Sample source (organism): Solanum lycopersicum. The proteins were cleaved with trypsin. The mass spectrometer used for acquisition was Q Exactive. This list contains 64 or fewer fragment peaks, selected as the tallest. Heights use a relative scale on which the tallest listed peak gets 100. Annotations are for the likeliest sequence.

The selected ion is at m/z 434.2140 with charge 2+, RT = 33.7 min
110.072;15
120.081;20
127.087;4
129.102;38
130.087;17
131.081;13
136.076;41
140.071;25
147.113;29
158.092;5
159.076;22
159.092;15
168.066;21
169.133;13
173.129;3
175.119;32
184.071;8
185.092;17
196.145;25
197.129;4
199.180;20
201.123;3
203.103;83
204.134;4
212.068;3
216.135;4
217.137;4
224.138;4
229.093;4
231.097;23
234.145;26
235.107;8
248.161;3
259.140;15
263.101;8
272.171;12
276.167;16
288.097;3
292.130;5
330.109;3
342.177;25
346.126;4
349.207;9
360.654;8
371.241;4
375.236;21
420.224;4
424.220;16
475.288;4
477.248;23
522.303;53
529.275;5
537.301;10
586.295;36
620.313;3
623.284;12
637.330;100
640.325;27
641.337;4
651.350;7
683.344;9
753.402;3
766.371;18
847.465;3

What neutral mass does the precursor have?
866.413 Da, the result of (m/z minus 1.00728) times 2.

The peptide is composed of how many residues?
Number of residues: 7.

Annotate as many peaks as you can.
immonium F	120.081
y1-17	158.092
y1	175.119
a2	203.103
b2	231.097
y2-17	259.140
y2	276.167
b3	346.126
y3	375.236
y4	522.303
y5	637.330
y6	766.371

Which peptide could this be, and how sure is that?
TEDFVTR (0.99)

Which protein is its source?
Enoyl reductase (ER) domain-containing protein (LOC101268548, A0A3Q7F479), residues 193 to 199.

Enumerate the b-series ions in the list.
b2 and b3.